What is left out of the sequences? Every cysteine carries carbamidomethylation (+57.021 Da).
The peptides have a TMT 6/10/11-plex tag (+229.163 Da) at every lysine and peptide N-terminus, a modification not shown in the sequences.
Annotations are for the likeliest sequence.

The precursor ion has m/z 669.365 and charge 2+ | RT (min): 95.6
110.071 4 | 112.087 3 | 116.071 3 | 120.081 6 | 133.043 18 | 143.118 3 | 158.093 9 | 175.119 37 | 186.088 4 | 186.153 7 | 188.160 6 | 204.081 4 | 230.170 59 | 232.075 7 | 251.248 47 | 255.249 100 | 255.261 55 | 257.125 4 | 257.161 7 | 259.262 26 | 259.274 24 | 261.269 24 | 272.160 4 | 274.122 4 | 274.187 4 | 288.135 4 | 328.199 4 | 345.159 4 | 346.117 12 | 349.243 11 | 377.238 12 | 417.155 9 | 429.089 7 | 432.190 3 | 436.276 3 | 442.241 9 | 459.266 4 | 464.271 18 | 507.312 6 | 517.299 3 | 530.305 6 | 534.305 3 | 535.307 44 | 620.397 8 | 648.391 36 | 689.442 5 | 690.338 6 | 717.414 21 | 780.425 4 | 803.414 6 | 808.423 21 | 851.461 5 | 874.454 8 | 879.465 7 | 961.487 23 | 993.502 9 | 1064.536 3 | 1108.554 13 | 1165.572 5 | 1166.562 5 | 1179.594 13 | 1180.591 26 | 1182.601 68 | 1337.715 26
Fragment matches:
- 175.119: y1 +R
- 274.187: y2 +V
- 459.266: y4 +NA
- 530.305: y5 +A
- 690.338: y6 +C
- 803.414: y7 +I
- 874.454: y8 +A
- 961.487: y9 +S
- 377.238: b1 +F
- 464.271: b2 +S
- 535.307: b3 +A
- 648.391: b4 +I
- 808.423: b5 +C
- 879.465: b6 +A
- 993.502: b7 +N
- 1064.536: b8 +A
- 158.093: y1-NH3
- 257.161: y2-NH3
- 328.199: y3-NH3
- 442.241: y4-NH3
- 517.299: b3-H2O
- 349.243: a1
- 436.276: a2
- 507.312: a3
- 620.397: a4
- 780.425: a5
- 851.461: a6
- 1337.715: precursor
- 257.125: int ANA
- 272.160: int SAI
- 345.159: int AIC
- 346.117: int CAN
- 417.155: int CANA
- 432.190: int SAIC
- 112.087: Imm-R-NH3
- 120.081: Imm-F
- 133.043: Imm-C(cam)
- 230.170: cleaved tag
Assignment: FSAICANAVR, 0.99
Mods: only the fixed ones
Intensity explained: 49%
Backbone bonds with an ion: 9 of 9
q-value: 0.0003
Taxon: Cyprinodon variegatus
Neutral mass: 1336.715 Da

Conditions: Organism of origin: Cyprinodon variegatus. Protein cleavage by trypsin. The measurements were made on LTQ Orbitrap Elite.